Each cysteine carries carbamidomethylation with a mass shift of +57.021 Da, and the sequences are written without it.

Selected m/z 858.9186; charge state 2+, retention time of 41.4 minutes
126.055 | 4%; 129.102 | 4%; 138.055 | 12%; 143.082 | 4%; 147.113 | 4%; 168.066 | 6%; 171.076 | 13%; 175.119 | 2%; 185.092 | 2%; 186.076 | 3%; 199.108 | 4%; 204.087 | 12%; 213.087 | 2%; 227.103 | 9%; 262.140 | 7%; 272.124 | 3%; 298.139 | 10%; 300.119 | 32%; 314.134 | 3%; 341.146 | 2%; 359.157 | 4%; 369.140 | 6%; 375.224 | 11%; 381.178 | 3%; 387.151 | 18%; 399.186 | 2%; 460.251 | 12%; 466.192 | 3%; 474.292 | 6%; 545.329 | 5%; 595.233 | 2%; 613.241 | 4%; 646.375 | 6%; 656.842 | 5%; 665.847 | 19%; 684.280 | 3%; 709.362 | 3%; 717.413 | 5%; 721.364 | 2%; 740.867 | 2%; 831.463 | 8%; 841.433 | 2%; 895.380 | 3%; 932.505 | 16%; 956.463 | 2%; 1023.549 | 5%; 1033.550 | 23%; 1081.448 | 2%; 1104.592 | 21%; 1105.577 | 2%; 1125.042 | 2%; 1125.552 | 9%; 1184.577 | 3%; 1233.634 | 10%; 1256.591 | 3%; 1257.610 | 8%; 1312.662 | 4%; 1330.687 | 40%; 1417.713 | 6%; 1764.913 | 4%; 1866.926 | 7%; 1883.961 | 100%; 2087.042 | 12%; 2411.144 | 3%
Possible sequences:
1. (+26)-SGESPEATTNATAVLDK - strong
Calculated mass: 1715.8214 Da | Neutral mass: 1715.823 Da | Order taken from the database: S1-G2
Fragment matches:
126.055 | 4% none; 129.102 | 4% y1-H2O; 138.055 | 12% none; 143.082 | 4% a2; 147.113 | 4% y1; 168.066 | 6% none; 171.076 | 13% b2; 175.119 | 2% none; 185.092 | 2% internal SP; 186.076 | 3% none; 199.108 | 4% internal PE-CO; 204.087 | 12% none; 213.087 | 2% none; 227.103 | 9% internal PE; 262.140 | 7% y2; 272.124 | 3% a3; 298.139 | 10% internal PEA; 300.119 | 32% b3; 314.134 | 3% internal ESP; 341.146 | 2% none; 359.157 | 4% a4; 369.140 | 6% b4-H2O; 375.224 | 11% y3; 381.178 | 3% none; 387.151 | 18% b4; 399.186 | 2% internal PEAT; 460.251 | 12% none; 466.192 | 3% b5-H2O; 474.292 | 6% y4; 545.329 | 5% y5; 595.233 | 2% b6-H2O; 613.241 | 4% b6; 646.375 | 6% y6; 656.842 | 5% y13-H2O^2; 665.847 | 19% y13^2; 684.280 | 3% b7; 709.362 | 3% y14^2; 717.413 | 5% y7; 721.364 | 2% none; 740.867 | 2% none; 831.463 | 8% y8; 841.433 | 2% none; 895.380 | 3% none; 932.505 | 16% y9; 956.463 | 2% none; 1023.549 | 5% none; 1033.550 | 23% y10; 1081.448 | 2% none; 1104.592 | 21% y11; 1105.577 | 2% none; 1125.042 | 2% none; 1125.552 | 9% none; 1184.577 | 3% none; 1233.634 | 10% y12; 1256.591 | 3% none; 1257.610 | 8% none; 1312.662 | 4% none; 1330.687 | 40% y13; 1417.713 | 6% y14; 1764.913 | 4% none; 1866.926 | 7% none; 1883.961 | 100% none; 2087.042 | 12% none; 2411.144 | 3% none

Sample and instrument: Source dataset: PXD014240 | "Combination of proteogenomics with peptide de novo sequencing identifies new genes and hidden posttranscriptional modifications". Biological source: Sordaria macrospora. Experimental condition: strain: R19027 (wild type); genotype: wild type; genome: PRJNA391581; material: mycelium; time: 7 days; medium: BMM liquid medium; method: trypsin digestion, pH 8. Proteolytic enzyme: trypsin.